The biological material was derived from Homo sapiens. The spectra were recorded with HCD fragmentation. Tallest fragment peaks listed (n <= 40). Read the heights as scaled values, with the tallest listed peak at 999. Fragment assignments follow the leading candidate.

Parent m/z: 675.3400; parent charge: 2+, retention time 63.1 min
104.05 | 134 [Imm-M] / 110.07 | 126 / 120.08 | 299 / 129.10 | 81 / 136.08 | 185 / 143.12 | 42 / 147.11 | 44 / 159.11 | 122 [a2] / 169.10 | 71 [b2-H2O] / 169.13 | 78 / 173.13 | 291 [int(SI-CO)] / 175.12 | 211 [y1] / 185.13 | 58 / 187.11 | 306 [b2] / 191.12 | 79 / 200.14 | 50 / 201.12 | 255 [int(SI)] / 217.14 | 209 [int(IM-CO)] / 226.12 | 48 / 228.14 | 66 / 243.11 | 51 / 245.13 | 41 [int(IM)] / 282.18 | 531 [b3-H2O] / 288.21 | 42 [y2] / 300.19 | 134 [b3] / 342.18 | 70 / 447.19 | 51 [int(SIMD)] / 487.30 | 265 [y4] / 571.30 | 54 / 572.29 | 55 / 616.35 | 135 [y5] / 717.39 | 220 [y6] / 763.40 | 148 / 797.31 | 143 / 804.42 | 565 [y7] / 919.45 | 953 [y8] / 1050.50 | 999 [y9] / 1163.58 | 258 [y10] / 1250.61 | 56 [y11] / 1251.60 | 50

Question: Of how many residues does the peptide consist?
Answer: Peptide length = 12 residues.

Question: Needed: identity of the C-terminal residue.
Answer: R, arginine.

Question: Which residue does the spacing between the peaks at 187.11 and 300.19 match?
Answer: Observed 113.08, residue mass 113.08, matched to leucine or isoleucine (L/I).

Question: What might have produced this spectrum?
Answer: VSIMDSTEAQLR [99%]

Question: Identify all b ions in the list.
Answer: b2 and b3.

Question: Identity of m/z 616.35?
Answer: The signal at m/z 616.35 corresponds to y5, namely the last 5 residues (EAQLR), charge 1+.